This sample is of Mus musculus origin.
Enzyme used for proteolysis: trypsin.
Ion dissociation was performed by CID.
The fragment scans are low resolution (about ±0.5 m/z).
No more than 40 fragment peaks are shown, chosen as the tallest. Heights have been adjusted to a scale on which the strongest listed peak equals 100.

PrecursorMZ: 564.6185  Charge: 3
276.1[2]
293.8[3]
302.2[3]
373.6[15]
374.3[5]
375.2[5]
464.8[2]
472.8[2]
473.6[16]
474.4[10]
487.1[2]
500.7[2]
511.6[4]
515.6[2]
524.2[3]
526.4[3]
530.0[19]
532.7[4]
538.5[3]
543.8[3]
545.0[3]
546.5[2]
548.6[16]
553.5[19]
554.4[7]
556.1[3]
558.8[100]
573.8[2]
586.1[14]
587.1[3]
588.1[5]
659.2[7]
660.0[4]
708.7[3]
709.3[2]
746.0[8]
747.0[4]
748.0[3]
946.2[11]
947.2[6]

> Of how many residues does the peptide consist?
A total of 13 residues.

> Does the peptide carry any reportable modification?
Yes, a TMT 6/10/11-plex tag on the N-terminus, carbamidomethylation on C5 and carbamidomethylation on C8.

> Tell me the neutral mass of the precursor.
1690.834 Da, found by subtracting 1.00728 from the m/z and multiplying the difference by 3.

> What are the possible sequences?
[TMT6plex]-GEAVC[Carbamidomethyl]PTC[Carbamidomethyl]NVVTR (secure, 99%)

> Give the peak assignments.
373.6  b5++
473.6  y8++
487.1  b3
553.5  y9++
558.8  precursor-H2O+++
586.1  b4
587.1  b4 isotope
588.1  y5
659.2  b10++
708.7  b11++
746.0  b5
747.0  b5 isotope
946.2  y8
947.2  y8 isotope